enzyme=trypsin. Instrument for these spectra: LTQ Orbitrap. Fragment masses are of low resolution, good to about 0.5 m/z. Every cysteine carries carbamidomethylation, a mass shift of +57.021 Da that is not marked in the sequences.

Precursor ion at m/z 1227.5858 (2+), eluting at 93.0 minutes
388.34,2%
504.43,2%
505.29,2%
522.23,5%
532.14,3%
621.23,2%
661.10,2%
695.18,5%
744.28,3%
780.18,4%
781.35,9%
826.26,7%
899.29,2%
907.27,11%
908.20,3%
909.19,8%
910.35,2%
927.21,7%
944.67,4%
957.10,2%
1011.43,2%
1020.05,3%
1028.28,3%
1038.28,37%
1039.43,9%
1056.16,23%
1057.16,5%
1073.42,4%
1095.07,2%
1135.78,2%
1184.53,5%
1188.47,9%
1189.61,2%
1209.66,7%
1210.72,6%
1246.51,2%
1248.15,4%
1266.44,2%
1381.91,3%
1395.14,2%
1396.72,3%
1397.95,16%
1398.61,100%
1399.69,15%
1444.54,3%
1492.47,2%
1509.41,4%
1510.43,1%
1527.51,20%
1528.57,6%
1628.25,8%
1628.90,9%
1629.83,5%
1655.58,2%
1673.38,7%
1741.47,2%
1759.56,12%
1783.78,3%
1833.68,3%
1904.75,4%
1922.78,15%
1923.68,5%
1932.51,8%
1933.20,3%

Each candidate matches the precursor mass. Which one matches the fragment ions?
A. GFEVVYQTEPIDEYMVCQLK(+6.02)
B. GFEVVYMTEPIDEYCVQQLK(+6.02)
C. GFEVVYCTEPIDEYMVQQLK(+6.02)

Answer: B, GFEVVYMTEPIDEYCVQQLK(+6.02). Per candidate, the matched b and y ions number 5 for A, 23 for B and 9 for C.

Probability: 99%
Assigned peaks:
y4 522.23
y5 621.23
y6 781.35
y8 1073.42
y9 1188.47
y11 1398.61
y12 1527.51
y13 1628.90
y14 1759.56
y15 1922.78
y16^2 1011.43
b5 532.14
b6 695.18
b7 826.26
b8 927.21
b9 1056.16
b11 1266.44
b15 1833.68
b16 1932.51
y4-17 505.29
b8-18 909.19
b9-18 1038.28
b13-18 1492.47
b14-18 1655.58
a9 1028.28
b8-18 isotope 910.35
b9-18 isotope 1039.43
b9 isotope 1057.16
y9 isotope 1189.61
y11 isotope 1399.69
y12 isotope 1528.57
y13 isotope 1629.83
y15 isotope 1923.68